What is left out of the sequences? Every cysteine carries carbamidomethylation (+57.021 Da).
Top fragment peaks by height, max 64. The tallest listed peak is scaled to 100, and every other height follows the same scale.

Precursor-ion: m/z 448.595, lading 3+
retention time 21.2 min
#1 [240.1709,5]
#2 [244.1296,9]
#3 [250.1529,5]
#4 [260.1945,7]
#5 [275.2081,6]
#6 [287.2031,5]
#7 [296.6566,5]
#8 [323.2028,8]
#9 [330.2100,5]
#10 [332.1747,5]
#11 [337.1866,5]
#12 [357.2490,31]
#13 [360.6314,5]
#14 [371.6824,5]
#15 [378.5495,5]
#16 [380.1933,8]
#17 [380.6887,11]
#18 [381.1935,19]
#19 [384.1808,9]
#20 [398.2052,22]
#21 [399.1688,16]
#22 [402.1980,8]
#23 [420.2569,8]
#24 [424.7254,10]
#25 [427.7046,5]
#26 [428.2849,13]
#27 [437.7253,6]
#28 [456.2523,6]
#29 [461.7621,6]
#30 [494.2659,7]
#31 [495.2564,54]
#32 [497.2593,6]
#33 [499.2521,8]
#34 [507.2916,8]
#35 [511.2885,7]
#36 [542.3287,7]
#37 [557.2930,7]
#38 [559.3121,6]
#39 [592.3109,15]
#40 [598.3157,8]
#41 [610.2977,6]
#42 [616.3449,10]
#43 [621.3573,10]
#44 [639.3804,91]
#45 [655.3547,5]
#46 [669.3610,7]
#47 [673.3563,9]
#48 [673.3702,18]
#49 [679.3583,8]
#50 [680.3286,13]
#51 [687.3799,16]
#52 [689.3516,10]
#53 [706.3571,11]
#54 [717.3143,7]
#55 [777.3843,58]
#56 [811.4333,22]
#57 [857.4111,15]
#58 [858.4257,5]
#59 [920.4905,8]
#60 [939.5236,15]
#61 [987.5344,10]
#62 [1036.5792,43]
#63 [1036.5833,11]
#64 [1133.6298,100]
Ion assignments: y2 +LK at 260.1945; y3 +P at 357.2490; y4 +A at 428.2849; y5 +N at 542.3287; y6 +P at 639.3804; y8 +GD at 811.4333; y9 +K at 939.5236; y10 +P at 1036.5792; y11 +P at 1133.6298; y11^3 at 378.5495; b10^2 at 494.2659; b7-H2O at 687.3799; int PNAP at 380.1933; int PKGD at 398.2052; int PPPK at 420.2569; int PPKGD at 495.2564; int PPPKGD at 592.3109
Top candidate: LPPPKGDPNAPLK
Confidence: confident
Modifications: none
Elemental formula: C62H102N16O17
Calculated mass: 1342.7609 Da
Explained intensity: 52%
Backbone bonds with an ion: 9 of 12
Source protein: Elongation factor 4 (lepA, B8H2Z7)
Location: 185-197
Order not shown by the fragments: L1-P2, G6-D7, L12-K13

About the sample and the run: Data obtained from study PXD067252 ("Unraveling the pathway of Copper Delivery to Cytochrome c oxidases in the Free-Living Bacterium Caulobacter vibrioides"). The sample was sourced from Caulobacter vibrioides NA1000. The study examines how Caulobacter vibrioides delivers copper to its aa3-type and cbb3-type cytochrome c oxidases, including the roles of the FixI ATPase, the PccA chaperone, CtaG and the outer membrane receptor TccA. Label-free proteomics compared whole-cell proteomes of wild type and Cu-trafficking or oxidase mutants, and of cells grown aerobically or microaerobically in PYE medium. Enzymatic digestion was performed using trypsin. Note that the instrument was timsTOF Pro.